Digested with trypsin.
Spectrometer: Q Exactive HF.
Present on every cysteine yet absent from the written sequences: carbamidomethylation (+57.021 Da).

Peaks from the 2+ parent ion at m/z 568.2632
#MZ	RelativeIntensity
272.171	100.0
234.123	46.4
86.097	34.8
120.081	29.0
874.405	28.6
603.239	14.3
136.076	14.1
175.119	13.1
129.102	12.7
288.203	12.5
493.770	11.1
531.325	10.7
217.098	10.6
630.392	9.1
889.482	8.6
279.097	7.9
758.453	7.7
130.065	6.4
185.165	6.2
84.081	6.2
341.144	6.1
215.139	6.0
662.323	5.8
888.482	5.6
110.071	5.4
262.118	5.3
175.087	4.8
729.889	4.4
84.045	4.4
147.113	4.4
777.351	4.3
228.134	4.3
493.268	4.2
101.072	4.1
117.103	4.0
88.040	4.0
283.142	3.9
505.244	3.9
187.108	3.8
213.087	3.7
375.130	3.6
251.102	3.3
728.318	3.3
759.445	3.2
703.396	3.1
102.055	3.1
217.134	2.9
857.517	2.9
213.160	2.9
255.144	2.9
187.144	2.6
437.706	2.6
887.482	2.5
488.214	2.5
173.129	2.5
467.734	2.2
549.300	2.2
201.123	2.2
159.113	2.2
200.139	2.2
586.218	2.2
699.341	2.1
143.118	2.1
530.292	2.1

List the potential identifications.
NFPDQFDPR
Estimated confidence: 99%

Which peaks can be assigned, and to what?
175.119 y1
272.171 y2
662.323 y5
777.351 y6
874.405 y7
437.706 y7²⁺
262.118 b2
255.144 y2-NH3
234.123 a2
213.087 internal PD
341.144 internal PDQ
488.214 internal FPDQ
603.239 internal PDQFD
84.045 imm. Q-NH3
88.040 imm. D
101.072 imm. Q
120.081 imm. F